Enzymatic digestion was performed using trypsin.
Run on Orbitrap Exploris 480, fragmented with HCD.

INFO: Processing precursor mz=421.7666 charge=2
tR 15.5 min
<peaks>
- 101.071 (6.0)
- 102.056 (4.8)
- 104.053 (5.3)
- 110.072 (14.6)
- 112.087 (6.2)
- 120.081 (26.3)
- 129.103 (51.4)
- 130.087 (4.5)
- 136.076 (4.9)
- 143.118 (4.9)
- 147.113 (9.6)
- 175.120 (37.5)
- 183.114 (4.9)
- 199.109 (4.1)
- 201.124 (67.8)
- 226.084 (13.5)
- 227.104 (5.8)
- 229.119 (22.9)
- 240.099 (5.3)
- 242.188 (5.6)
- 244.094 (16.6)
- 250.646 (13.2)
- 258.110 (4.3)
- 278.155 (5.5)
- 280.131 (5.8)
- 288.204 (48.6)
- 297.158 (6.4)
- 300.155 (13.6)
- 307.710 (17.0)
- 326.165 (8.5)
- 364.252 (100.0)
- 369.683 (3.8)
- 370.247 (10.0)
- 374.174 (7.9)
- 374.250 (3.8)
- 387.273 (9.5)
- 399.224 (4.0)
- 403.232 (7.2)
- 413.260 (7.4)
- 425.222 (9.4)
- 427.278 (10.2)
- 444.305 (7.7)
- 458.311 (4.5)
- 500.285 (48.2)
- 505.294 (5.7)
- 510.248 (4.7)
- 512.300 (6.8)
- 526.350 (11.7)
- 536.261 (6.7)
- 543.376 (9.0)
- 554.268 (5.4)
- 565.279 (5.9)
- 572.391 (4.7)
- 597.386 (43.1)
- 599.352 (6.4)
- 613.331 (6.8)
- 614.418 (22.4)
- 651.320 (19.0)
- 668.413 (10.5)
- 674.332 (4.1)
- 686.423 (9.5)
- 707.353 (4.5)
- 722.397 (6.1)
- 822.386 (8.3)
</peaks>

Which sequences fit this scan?
1) DIAVLRR (confidence 95%)

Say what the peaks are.
112.09 is imm. R-NH3, 175.12 is y1, 201.12 is a2, 229.12 is b2, 300.16 is b3, 307.71 is y5++, 364.25 is y6++, 399.22 is b4, 427.28 is y3-NH3, 444.31 is y3, 526.35 is y4-NH3, 543.38 is y4, 597.39 is y5-NH3, 614.42 is y5, 668.41 is b6
Apparently also in the isolation window: KLQQDPEFMK (3+), giving 147.11 is y1, 242.19 is b2, 278.16 is y2, 370.25 is b3, 425.22 is y3, 554.27 is y4, 613.33 is b5, 651.32 is y5